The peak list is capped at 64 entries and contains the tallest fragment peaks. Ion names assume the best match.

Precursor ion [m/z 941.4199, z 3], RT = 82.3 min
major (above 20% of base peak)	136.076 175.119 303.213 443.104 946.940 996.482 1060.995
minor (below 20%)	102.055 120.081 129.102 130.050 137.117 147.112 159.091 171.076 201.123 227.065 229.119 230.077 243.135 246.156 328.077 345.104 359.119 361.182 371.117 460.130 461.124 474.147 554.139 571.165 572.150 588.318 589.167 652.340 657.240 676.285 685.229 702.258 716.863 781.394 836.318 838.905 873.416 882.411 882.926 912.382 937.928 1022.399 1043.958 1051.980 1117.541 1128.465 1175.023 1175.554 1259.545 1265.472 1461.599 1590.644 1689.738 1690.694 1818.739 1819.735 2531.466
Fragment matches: {"y1 +R": 175.119, "y2 +K": 303.213, "y10++": 588.318, "y11++ +Q": 652.340, "y12++ +E": 716.863, "y13++ +E": 781.394, "y14++ +D": 838.905, "y15++ +S": 882.411, "y16++ +E": 946.940, "y17++ +V": 996.482, "y18++ +E": 1060.995, "y19++ +I": 1117.541, "b1 +[Acetyl]-S": 130.050, "b3 +DN": 359.119, "b4 +D": 474.147, "b5 +D": 589.167, "b6 +I": 702.258, "y15-H2O++": 873.416, "y16-H2O++": 937.928, "y18-H2O++": 1051.980, "b2-H2O": 227.065, "b5-H2O": 571.165, "b5-NH3": 572.150, "b6-NH3": 685.229, "a1": 102.055, "internal-DI-CO": 201.123, "internal-DI": 229.119, "internal-DN": 230.077, "internal-IE": 243.135, "internal-DND": 345.104, "internal-DNDD": 460.130, "immonium F": 120.081}
Candidate sequences:
1) [Acetyl]-SDNDDIEVESDEEQPRFQSAADKR - 99%
Monoisotopic mass: 2821.2275 Da
Bond coverage: 15 of 23
Stretches of unproven order: D2-N3, P15-D22

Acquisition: The sample under study is from Homo sapiens. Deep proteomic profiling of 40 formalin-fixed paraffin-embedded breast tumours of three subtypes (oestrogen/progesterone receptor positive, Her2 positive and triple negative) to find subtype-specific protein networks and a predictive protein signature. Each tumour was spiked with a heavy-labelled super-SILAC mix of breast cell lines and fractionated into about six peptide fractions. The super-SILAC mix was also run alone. The peptides result from digestion with trypsin. Fragmentation = HCD.